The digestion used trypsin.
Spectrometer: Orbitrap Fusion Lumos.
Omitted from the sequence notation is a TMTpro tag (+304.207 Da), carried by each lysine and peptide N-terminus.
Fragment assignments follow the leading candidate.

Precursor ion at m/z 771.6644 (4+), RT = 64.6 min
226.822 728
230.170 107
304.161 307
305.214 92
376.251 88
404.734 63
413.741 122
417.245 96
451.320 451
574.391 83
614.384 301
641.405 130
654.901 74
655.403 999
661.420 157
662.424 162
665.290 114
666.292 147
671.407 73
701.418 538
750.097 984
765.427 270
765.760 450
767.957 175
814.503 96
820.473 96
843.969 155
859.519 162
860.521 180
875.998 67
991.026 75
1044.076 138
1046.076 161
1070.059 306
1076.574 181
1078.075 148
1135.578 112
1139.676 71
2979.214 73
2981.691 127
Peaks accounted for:
305.214 → tag ion
451.320 → y1
614.384 → y2
655.403 → b7(2+)
701.418 → y3
767.957 → b9(2+)
814.503 → y4
820.473 → b5
875.998 → b11(2+)
991.026 → b13(2+)
1070.059 → b15(2+)
1135.578 → b16(2+)
Candidate sequences:
1. TIVSDGKPQTDN(+0.98)DTGMISYK - high, 95%
PTMs: deamidation on N12
Elemental formula: C115[13C]21H222N26[15N]6O45S
Calculated mass: 3082.6314 Da
Backbone bonds with an ion: 10 of 19
Measured neutral mass: 3082.628 Da